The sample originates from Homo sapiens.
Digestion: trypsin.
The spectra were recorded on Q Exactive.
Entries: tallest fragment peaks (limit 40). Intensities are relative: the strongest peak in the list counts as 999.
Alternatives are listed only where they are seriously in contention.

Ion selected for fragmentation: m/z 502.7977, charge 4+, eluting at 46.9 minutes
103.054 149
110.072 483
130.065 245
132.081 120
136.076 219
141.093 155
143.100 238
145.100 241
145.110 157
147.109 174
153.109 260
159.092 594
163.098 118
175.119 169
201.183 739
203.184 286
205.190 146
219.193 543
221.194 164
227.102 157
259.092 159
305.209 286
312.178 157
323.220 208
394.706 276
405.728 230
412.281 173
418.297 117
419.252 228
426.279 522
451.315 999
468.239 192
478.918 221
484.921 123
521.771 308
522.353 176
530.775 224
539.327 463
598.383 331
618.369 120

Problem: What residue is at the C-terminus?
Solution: K = lysine.

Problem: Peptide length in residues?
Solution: The peptide is 8 residues long.

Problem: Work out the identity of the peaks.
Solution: Imm-W = 159.092; cleaved tag = 305.209; b1 = 419.252; b2++ = 426.279; y1 = 451.315; b4++ = 539.327; y2 = 598.383

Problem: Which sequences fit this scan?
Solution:
1. [iTRAQ8plex]-NK[iTRAQ8plex]PEWFFK[iTRAQ8plex] [almost certain]

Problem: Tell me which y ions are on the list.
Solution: y1 and y2.

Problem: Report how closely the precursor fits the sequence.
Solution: Computed m/z 502.8000, giving -4.6 ppm error.

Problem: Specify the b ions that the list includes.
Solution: b1, b2 and b4.